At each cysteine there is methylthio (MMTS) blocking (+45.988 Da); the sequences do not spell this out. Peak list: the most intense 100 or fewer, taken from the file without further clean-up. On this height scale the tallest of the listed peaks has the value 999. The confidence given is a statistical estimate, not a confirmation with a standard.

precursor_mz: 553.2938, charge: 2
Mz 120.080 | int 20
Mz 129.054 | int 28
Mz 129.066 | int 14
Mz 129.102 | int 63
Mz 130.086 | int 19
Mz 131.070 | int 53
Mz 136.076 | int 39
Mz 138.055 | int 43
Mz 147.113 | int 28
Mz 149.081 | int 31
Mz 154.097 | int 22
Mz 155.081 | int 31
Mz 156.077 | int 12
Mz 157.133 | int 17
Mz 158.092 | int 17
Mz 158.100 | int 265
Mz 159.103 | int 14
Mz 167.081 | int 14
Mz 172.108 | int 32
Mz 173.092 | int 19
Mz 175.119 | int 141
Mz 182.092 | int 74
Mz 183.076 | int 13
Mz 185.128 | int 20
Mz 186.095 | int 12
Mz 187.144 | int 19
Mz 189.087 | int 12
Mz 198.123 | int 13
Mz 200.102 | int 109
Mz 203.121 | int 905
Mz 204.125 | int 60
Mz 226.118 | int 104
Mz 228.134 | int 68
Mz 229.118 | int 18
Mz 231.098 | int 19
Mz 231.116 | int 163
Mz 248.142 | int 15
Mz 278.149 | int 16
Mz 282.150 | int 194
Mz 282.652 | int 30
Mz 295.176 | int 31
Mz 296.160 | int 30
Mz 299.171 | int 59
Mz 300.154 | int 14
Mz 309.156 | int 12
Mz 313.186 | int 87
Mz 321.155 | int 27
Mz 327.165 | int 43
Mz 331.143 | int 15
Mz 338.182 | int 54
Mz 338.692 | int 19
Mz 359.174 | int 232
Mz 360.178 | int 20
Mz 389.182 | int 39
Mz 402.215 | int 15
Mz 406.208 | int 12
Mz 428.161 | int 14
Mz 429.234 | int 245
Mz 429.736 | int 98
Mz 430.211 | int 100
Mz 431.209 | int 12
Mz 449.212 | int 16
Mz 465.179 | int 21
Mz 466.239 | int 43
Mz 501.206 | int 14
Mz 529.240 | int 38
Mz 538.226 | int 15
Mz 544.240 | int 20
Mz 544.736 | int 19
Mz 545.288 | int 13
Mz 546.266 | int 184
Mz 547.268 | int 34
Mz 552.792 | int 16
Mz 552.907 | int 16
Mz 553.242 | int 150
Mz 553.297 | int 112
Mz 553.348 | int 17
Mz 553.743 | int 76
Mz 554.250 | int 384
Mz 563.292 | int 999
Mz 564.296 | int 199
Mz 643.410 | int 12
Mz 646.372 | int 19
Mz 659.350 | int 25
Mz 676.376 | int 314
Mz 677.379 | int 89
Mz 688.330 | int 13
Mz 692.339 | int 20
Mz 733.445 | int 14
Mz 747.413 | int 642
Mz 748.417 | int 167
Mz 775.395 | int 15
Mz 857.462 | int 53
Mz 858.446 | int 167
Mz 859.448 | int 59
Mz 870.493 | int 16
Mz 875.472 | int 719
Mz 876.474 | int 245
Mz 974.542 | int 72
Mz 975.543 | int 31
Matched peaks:
Y immonium: 136.076
internal AL-CO: 157.133
y1-NH3: 158.092
internal QA-CO: 172.108
y1: 175.119
internal AL: 185.128
internal PQ-CO: 198.123
internal QA: 200.102
a2: 203.121
a2 isotope: 204.125
internal PQ: 226.118
internal VQ: 228.134
b2: 231.116
y4(2+): 282.150
y4(2+) isotope: 282.652
internal VQA: 299.171
internal QAL: 313.186
y2-NH3: 321.155
y2: 338.182
y5(2+): 338.692
b3: 359.174
b3 isotope: 360.178
internal PQY: 389.182
a4: 402.215
b4: 430.211
y3-NH3: 449.212
y3: 466.239
y4-NH3: 546.266
y4-NH3 isotope: 547.268
p(2+): 553.297
y4: 563.292
y4 isotope: 564.296
y5-NH3: 659.350
y5: 676.376
y5 isotope: 677.379
y6: 747.413
y6 isotope: 748.417
y7-NH3: 858.446
y7-NH3 isotope: 859.448
y7: 875.472
y7 isotope: 876.474
y8: 974.542
y8 isotope: 975.543
Top candidate: MVQALPQYR
Assignment confidence: confident
Modified residues: none | Monoisotopic mass: 1104.5750 Da | Share of listed intensity explained: 74% | Bonds covered: 8 of 8 | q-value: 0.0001

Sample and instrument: Sample origin: Marchantia polymorpha. Enzyme: trypsin. Peptides were fragmented with HCD and the spectra were recorded on Orbitrap Exploris 480.